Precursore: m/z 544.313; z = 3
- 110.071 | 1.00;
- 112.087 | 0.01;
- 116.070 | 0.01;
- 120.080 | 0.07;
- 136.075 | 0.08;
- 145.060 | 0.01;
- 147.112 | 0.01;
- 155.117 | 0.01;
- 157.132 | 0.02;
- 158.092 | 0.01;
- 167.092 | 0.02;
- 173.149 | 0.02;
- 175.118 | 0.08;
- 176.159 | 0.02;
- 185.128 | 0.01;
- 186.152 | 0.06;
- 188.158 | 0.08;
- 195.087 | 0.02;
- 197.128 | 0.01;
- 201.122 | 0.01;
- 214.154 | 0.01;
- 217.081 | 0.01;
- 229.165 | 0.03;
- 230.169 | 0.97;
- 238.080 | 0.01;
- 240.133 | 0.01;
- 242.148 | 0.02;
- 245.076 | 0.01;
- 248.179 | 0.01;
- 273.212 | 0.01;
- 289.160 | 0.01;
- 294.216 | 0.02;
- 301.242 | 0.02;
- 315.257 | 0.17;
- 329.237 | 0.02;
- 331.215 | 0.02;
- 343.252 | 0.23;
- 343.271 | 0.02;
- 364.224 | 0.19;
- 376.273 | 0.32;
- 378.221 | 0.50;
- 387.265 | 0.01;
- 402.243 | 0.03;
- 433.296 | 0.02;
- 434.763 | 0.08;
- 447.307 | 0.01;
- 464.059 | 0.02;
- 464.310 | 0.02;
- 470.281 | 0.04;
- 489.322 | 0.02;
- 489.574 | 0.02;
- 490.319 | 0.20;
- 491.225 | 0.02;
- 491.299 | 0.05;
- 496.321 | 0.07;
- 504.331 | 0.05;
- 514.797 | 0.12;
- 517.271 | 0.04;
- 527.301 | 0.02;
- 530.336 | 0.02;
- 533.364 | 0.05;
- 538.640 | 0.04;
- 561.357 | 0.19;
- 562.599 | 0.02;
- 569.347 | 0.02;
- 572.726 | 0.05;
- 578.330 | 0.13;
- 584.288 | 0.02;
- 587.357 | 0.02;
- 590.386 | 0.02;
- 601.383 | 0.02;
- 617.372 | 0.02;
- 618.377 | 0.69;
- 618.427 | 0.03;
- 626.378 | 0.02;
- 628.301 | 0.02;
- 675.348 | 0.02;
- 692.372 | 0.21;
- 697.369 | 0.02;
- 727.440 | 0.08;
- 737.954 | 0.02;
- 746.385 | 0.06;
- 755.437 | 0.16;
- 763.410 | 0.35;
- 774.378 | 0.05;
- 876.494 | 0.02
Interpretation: (+229.16)-IFAGHIANSDK(+229.16)
Confidence in the match: 99%
Calculated mass: 1629.9244 Da
Intensity explained: 78%
Observed mass: 1629.917 Da
Peak annotations: 376.273 is y1 | 491.299 is y2 | 578.330 is y3 | 692.372 is y4 | 763.410 is y5 | 876.494 is y6 | 343.252 is b1 | 490.319 is b2 | 561.357 is b3 | 618.377 is b4 | 755.437 is b5 | 378.221 is b5²⁺ | 434.763 is b6²⁺ | 470.281 is b7²⁺ | 527.301 is b8²⁺ | 675.348 is y4-NH3 | 746.385 is y5-NH3 | 315.257 is a1 | 533.364 is a3 | 590.386 is a4 | 727.440 is a5 | 538.640 is parent-NH3³⁺ | 157.132 is int. IA-CO | 167.092 is int. GH-CO | 185.128 is int. IA | 195.087 is int. GH | 110.071 is Imm-H | 120.080 is Imm-F | 230.169 is intact tag

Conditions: The study's record names Mus musculus and Rattus norvegicus. Proteolytic enzyme: trypsin. MS used: Q Exactive HF.